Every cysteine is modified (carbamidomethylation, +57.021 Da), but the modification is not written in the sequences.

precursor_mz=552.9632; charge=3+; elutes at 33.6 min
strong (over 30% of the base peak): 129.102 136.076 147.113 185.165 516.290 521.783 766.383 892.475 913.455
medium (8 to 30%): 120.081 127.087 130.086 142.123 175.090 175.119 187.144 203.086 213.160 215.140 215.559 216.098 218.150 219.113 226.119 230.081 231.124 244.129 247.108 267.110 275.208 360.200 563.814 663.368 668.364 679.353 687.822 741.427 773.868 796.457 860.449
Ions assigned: 147.113 = y1 +K, 218.150 = y2 +A, 741.427 = y8, 563.814 = y12++, 203.086 = b2 +AM, 129.102 = y1-H2O, 130.086 = y1-NH3, 175.090 = a2
Possible identities: {"AMNTLAADKPQAAGVAK": "very likely, 90%"}
Molecular formula: C70H121N21O23S
Monoisotopic mass: 1655.8665 Da
Intensity explained: 27%
Bond coverage: 5 of 16
Organism: Ectocarpus siliculosus
Precursor neutral mass: 1655.868 Da

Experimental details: The biological material was derived from Ectocarpus siliculosus. Sample details: strain: Ec32; material: histones from isolated nuclei; extract: acid-extracted histones, SDS-PAGE gel band, protease digest. Enzyme used for proteolysis: trypsin. Instrument and fragmentation method: Q Exactive HF-X, HCD.